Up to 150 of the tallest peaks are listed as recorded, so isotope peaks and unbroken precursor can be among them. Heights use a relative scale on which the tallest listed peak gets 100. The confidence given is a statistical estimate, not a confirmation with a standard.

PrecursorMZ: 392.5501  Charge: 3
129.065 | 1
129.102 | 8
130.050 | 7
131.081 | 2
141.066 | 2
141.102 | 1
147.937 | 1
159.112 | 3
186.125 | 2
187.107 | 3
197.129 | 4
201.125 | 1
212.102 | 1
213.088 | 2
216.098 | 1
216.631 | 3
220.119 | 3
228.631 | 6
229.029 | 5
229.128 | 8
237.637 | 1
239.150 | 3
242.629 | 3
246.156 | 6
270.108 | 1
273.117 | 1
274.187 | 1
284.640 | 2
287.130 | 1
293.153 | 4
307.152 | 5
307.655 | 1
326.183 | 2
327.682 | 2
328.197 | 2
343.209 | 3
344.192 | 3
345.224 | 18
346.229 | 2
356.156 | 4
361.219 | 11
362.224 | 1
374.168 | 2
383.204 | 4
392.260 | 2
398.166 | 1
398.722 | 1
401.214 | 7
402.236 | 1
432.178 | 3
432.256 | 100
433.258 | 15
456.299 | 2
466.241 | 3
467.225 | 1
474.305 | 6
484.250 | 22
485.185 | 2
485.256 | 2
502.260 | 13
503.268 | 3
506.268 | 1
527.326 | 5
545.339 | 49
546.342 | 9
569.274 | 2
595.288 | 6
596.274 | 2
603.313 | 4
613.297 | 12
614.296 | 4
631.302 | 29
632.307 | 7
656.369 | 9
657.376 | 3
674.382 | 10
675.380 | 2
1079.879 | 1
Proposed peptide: KSGAGTELSVRA (prob. 99%)
Formula: C48H86N16O18; Theoretical neutral mass: 1174.6306 Da; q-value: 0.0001
Interpreted peaks: 129.07 is int. GA, 159.11 is int. SV-CO, 187.11 is int. SV, 216.10 is int. SGA, 216.63 is y4 2+, 229.13 is y2-NH3, 242.63 is b6-H2O 2+, 246.16 is y2, 273.12 is int. SGAG, 307.15 is b7-H2O 2+, 307.66 is b7-H2O 2+ iso1, 326.18 is b4-H2O, 328.20 is y3-NH3, 343.21 is int. SVR, 344.19 is b4, 345.22 is y3, 346.23 is y3 iso1, 383.20 is b5-H2O, 401.21 is b5, 432.26 is y4, 433.26 is y4 iso1, 484.25 is b6-H2O, 485.26 is b6-H2O iso1, 502.26 is b6, 503.27 is b6 iso1, 527.33 is y5-H2O, 545.34 is y5, 546.34 is y5 iso1, 603.31 is a7, 613.30 is b7-H2O, 614.30 is b7-H2O iso1, 631.30 is b7, 632.31 is b7 iso1, 656.37 is y6-H2O, 657.38 is y6-H2O iso1, 674.38 is y6, 675.38 is y6 iso1

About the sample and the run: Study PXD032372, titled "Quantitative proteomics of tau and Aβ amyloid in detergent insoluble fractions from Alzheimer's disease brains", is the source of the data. Species: Homo sapiens. Conditions of this sample: material: frontal cortex; clinical group: Alzheimer's disease. Cleavage enzyme: Lys-N. Note that the data were acquired on Orbitrap Eclipse with HCD fragmentation.